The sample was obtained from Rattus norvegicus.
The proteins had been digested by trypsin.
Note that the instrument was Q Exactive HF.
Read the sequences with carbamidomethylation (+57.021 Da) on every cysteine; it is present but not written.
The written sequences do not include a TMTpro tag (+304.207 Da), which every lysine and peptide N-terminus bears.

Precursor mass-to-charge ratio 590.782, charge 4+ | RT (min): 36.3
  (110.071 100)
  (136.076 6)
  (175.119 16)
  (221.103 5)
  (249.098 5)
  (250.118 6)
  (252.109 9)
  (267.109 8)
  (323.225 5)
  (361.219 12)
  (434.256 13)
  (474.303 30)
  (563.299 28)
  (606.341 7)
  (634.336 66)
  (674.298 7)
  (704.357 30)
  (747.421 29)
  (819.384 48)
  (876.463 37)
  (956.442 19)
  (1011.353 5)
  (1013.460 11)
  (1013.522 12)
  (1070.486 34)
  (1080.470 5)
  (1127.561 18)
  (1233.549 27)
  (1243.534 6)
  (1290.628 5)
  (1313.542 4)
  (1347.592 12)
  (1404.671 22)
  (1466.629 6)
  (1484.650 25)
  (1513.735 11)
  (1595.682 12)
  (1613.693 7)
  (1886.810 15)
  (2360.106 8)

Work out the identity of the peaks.
y1 (175.119), y3 (361.219), y4 (474.303), y6 (704.357), y7 (819.384), y8 (956.442), y9 (1013.460), y10 (1070.486), y11 (1233.549), y12 (1347.592), y12(2+) (674.298), y13 (1484.650), y14 (1613.693), b1 (434.256), b2 (563.299), b3 (634.336), b4 (747.421), b5 (876.463), b6 (1013.522), b7 (1127.561), b8 (1290.628), b10 (1404.671), b14 (1886.810), y13-H2O (1466.629), y14-H2O (1595.682), a3 (606.341), precursor (2360.106), int. EH-H2O (249.098), int. HN (252.109), int. EH (267.109), immonium H (110.071), immonium Y (136.076)

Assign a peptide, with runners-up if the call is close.
EEAIEHNYGGHDDDLSVR
Certainty: very high, 99%

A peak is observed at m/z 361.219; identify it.
The signal at m/z 361.219 is annotated y3: the last 3 residues (SVR), charge 1+.